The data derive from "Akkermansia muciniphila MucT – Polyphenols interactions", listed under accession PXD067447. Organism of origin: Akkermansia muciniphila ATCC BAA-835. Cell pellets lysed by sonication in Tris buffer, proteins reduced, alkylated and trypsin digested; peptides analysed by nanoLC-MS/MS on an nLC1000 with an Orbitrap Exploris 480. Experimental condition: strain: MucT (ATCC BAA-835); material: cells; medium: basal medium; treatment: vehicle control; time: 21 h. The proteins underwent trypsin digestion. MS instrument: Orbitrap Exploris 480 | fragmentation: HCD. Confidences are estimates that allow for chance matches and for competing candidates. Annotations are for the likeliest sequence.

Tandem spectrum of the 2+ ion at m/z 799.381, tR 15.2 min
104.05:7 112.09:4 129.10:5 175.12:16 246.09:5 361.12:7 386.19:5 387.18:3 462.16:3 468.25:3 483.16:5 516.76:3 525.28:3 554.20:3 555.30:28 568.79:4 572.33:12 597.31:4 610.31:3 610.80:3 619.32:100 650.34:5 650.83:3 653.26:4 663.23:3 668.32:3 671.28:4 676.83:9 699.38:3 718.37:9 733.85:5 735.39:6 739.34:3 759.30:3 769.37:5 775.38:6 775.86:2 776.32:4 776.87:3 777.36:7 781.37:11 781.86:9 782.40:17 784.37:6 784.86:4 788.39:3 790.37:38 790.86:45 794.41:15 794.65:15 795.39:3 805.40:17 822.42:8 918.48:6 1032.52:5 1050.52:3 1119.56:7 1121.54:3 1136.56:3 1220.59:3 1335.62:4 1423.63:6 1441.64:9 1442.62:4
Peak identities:
m/z 619.32: y11 2+
m/z 790.86: p-NH3 2+
m/z 790.37: p-H2O 2+
m/z 555.30: y5-NH3
m/z 805.40: y7-NH3
m/z 175.12: y1
m/z 572.33: y5
m/z 718.37: y6-NH3
m/z 676.83: y12 2+
m/z 822.42: y7
m/z 104.05: immonium M
m/z 361.12: b3
m/z 1119.56: y10-NH3
m/z 1423.63: b13
m/z 735.39: y6
m/z 918.48: y8-NH3
m/z 1032.52: y9-NH3
m/z 733.85: y13 2+
m/z 246.09: b2
m/z 568.79: y10 2+
m/z 1335.62: y12-NH3
m/z 112.09: immonium R-NH3
m/z 776.32: b7
m/z 462.16: b4
m/z 1220.59: y11-NH3
m/z 668.32: y12-NH3 2+
m/z 610.31: y11-H2O 2+
m/z 468.25: y8 2+
m/z 516.76: y9-NH3 2+
m/z 759.30: b7-NH3
m/z 525.28: y9 2+
m/z 610.80: y11-NH3 2+
m/z 663.23: b6
Ranking: {"MNDTSNLSYPGSRR": "90%"}
Explained intensity: 69%
Protein: Phosphomethylpyrimidine synthase (thiC, B2UN46)
Protein positions: 1-14
Neutral mass: 1596.747 Da
Order not shown by the fragments: P10-R13